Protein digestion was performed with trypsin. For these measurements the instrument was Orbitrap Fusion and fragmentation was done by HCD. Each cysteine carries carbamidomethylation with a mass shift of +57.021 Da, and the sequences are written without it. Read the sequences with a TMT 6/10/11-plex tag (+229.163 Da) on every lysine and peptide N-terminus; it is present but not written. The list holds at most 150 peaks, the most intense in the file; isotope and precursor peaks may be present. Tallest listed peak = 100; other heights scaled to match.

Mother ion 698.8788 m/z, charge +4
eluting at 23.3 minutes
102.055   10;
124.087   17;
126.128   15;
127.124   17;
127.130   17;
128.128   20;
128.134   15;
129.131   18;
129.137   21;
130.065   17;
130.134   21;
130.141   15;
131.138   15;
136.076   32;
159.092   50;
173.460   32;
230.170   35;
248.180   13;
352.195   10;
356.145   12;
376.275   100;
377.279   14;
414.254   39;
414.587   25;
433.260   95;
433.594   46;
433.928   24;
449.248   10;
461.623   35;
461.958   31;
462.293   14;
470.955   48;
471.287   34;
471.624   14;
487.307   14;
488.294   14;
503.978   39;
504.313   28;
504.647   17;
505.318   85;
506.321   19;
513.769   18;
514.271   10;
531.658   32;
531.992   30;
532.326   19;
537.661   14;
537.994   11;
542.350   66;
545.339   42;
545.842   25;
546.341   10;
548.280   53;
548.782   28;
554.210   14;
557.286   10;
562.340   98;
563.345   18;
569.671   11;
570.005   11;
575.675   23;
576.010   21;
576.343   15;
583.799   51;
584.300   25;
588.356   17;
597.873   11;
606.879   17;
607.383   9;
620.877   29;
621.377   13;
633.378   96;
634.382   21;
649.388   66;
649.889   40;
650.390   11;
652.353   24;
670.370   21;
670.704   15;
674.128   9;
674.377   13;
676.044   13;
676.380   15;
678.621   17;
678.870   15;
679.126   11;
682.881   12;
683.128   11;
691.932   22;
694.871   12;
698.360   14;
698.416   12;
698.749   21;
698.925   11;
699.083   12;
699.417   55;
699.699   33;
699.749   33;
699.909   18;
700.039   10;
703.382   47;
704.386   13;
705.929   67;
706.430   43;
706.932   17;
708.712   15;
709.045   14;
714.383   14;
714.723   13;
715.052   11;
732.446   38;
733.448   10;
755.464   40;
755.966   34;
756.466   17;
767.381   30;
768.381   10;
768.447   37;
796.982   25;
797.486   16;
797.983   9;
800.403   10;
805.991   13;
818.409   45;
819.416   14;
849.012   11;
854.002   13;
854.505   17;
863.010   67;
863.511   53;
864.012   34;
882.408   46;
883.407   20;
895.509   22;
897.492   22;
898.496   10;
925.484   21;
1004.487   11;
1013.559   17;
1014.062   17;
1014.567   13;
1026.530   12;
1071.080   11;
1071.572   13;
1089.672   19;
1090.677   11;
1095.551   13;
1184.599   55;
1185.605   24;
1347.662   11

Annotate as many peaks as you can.
376.275 y1 +K, 505.318 y2 +E, 652.353 y3 +M(ox), 767.381 y4 +D, 882.408 y5 +D, 1089.672 b5, 545.339 b5(2+), 755.464 b9(2+), 503.978 b9(3+), 805.991 b10(2+) +T, 537.661 b10(3+), 863.010 b11(2+) +N, 575.675 b11(3+), 1013.559 b13(2+) +WD, 676.044 b13(3+), 1071.080 b14(2+) +D, 714.383 b14(3+), 487.307 y2-H2O, 488.294 y2-NH3, 588.356 y3-CH4SO, 703.382 y4-CH4SO, 818.409 y5-CH4SO, 1004.487 y6-CH4SO, 633.378 b7-H2O(2+), 796.982 b10-H2O(2+), 854.002 b11-H2O(2+), 682.881 p-CH4SO(4+), 102.055 imm E, 136.076 imm Y, 159.092 imm W, 230.170 whole tag, 126.128 reporter ion, 127.124 reporter ion, 127.130 reporter ion, 128.128 reporter ion, 128.134 reporter ion, 129.131 reporter ion, 129.137 reporter ion, 130.134 reporter ion, 130.141 reporter ion, 131.138 reporter ion, 377.279 y1 13C, 504.313 b9(3+) 13C, 504.647 b9(3+) 13C2, 506.321 y2 13C, 537.994 b10(3+) 13C, 545.842 b5(2+) 13C, 546.341 b5(2+) 13C2, 576.010 b11(3+) 13C, 576.343 b11(3+) 13C2, 676.380 b13(3+) 13C, 683.128 p-CH4SO(4+) 13C, 704.386 y4-CH4SO 13C, 714.723 b14(3+) 13C, 715.052 b14(3+) 13C2, 755.966 b9(2+) 13C, 756.466 b9(2+) 13C2, 768.381 y4 13C, 797.486 b10-H2O(2+) 13C, 797.983 b10-H2O(2+) 13C2, 819.416 y5-CH4SO 13C, 854.505 b11-H2O(2+) 13C, 863.511 b11(2+) 13C, 864.012 b11(2+) 13C2, 883.407 y5 13C, 1014.062 b13(2+) 13C, 1014.567 b13(2+) 13C2, 1071.572 b14(2+) 13C, 1090.677 b5 13C

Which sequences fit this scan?
  KYPIEHGIITNWDDM(ox)EK (prob. 99%)

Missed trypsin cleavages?
1, after K1.

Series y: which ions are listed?
y1, y2, y3, y4 and y5.

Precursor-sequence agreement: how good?
From the calculated m/z, 698.8779, an error of +1.3 ppm follows.

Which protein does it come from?
Actin, alpha skeletal muscle (ACTA1, P68133), residues 70 to 86; the same sequence is also encoded elsewhere (other genes: 3).